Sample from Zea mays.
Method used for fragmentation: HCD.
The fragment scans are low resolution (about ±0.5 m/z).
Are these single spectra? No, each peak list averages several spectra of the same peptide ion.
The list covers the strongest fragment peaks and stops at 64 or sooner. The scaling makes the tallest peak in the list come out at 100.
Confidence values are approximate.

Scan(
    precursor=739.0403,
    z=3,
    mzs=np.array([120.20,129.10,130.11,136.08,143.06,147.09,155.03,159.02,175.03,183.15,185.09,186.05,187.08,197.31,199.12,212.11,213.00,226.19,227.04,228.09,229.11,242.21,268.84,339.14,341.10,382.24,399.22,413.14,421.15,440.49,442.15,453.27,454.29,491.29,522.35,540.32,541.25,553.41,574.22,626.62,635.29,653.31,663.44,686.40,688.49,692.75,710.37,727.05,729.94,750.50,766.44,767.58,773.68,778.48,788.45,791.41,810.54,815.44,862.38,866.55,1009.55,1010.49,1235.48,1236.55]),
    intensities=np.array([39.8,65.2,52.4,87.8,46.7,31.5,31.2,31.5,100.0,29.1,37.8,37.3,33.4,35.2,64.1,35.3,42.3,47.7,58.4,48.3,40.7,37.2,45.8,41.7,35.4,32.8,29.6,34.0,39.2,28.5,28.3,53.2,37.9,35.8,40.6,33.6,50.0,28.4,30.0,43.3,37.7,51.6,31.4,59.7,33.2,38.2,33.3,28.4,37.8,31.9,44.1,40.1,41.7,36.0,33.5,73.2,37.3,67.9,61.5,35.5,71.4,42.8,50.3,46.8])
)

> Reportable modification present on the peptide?
No.

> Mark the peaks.
y1 at 175.03, y3 at 421.15, y5 at 663.44, y6 at 791.41, y7 at 862.38, y8 at 1009.55, y10 at 1235.48, b2 at 212.11, b4 at 382.24, b5 at 453.27, b6 at 540.32, b7 at 653.31, b8 at 766.44, imm(F) at 120.20, y8+i at 1010.49, y10+i at 1236.55

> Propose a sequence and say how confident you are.
NPGLASLLVDPEFAQEIMDR
ID confidence: near certain
Runners-up: none in contention

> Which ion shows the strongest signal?
The ion at m/z 175.03 is y1, corresponding to the last residue (R), charge 1+.